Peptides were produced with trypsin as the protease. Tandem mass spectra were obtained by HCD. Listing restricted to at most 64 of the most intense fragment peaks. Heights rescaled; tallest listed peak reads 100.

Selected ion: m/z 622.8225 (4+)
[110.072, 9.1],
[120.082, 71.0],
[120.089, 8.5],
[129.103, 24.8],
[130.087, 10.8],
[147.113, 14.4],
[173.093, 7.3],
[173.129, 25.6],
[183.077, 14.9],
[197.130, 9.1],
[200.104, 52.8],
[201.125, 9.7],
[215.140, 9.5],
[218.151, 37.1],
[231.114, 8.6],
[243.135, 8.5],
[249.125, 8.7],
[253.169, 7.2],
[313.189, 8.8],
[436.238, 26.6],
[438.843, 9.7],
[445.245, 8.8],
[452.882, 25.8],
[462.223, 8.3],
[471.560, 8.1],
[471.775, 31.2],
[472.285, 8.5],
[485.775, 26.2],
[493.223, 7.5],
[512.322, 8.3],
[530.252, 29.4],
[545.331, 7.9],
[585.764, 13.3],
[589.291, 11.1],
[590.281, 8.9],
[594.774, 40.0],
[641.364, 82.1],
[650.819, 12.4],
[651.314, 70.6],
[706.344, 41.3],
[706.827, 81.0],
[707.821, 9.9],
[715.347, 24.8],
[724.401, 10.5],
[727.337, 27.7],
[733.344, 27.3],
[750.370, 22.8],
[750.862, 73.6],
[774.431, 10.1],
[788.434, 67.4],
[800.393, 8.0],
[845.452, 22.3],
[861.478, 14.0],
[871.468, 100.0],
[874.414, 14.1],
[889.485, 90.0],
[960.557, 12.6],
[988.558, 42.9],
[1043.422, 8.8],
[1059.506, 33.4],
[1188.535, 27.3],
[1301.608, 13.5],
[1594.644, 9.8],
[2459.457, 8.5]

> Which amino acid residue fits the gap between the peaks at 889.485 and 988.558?
The gap amounts to 99.073; the matching residue is valine (V) at residue mass 99.068.

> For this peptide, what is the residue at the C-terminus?
Lysine [K].

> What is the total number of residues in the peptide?
21 residues long.

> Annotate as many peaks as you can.
110.07 -> immonium H; 120.08 -> immonium F; 129.10 -> y1-H2O; 130.09 -> y1-NH3; 147.11 -> y1; 200.10 -> internal-AQ; 201.13 -> y2-NH3; 215.14 -> internal-EL-CO; 218.15 -> y2; 231.11 -> internal-FT-H2O; 243.14 -> internal-EL; 249.13 -> internal-FT; 253.17 -> b2-NH3; 313.19 -> internal-AQL; 436.24 -> b7-H2O^2; 445.25 -> b7^2; 462.22 -> y4; 485.78 -> b8-H2O^2; 493.22 -> y8-NH3^2; 512.32 -> b4; 530.25 -> y9^2; 585.76 -> y10-H2O^2; 590.28 -> y5; 594.77 -> y10^2; 641.36 -> b5; 651.31 -> y11^2; 706.34 -> y12-H2O^2; 706.83 -> y12-NH3^2; 715.35 -> y12^2; 727.34 -> y6; 750.86 -> y13^2; 788.43 -> b6; 800.39 -> y14^2; 871.47 -> b7-H2O; 874.41 -> y7; 889.49 -> b7; 960.56 -> a8; 988.56 -> b8; 1059.51 -> y9; 1188.54 -> y10; 1301.61 -> y11

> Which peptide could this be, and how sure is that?
IRELEFTVAQLEGQFHQEN[Deamidated]AK (fairly confident, 95%)